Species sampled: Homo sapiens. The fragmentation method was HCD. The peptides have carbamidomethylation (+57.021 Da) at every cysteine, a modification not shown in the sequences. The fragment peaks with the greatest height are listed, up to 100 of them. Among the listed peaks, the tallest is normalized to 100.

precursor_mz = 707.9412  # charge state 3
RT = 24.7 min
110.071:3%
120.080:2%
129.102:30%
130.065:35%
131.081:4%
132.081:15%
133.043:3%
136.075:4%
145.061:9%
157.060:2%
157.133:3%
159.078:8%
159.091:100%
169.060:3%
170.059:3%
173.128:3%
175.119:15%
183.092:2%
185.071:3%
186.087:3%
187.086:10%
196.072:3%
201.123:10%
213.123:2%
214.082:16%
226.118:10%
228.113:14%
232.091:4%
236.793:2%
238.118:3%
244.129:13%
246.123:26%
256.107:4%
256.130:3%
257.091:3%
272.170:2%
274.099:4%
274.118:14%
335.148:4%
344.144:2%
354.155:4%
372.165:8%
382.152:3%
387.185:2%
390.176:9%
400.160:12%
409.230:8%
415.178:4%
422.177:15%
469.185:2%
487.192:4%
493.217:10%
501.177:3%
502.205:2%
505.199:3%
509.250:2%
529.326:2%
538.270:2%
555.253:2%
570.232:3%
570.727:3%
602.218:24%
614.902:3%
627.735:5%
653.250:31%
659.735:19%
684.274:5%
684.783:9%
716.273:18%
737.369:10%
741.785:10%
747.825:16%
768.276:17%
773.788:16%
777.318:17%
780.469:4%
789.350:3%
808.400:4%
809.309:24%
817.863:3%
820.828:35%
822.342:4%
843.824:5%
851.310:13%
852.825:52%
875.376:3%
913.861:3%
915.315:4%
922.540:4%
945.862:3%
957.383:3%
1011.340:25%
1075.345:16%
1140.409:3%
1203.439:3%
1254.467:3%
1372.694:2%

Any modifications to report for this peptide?
Yes. Modification entry: oxidation on M12.

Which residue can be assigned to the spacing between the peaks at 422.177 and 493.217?
The residue matching the gap of 71.040 is alanine (A), residue mass 71.037.

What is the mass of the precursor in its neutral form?
Take the m/z, subtract 1.00728, multiply what remains by 3, and you get 2120.802 Da.

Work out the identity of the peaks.
SA-CO internal 131.081
C(cam) immonium 133.043
b2+ 145.061
SA internal 159.078
W immonium 159.091
y1+ 175.119
b3-H2O+ 214.082
b3+ 232.091
DK internal 244.129
SW-CO internal 246.123
SW-H2O internal 256.107
SW internal 274.118
y2+ 335.148
DLD internal 344.144
SADL internal 387.185
b4-H2O+ 400.160
y3+ 422.177
b5-H2O+ 487.192
y4+ 493.217
b5+ 505.199
y9++ 602.218
y10-CH4SO++ 627.735
y5+ 653.250
y10++ 659.735
y11-CH4SO++ 684.274
y11++ 716.273
y12-CH4SO++ 741.785
y6+ 768.276
y12++ 773.788
y13++ 809.309
y14-CH4SO++ 820.828
y14-H2O++ 843.824
y7-CH4SO+ 851.310
y14++ 852.825
y15-CH4SO++ 913.861
y7+ 915.315
y15++ 945.862
y8-CH4SO+ 1011.340
y8+ 1075.345
y9+ 1203.439
y10-CH4SO+ 1254.467

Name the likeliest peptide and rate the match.
GSSWSADLDKCM[Oxidation]DCASCR [almost certain, 99%]

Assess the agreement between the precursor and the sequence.
Expected m/z 707.9413; deviation -0.1 ppm.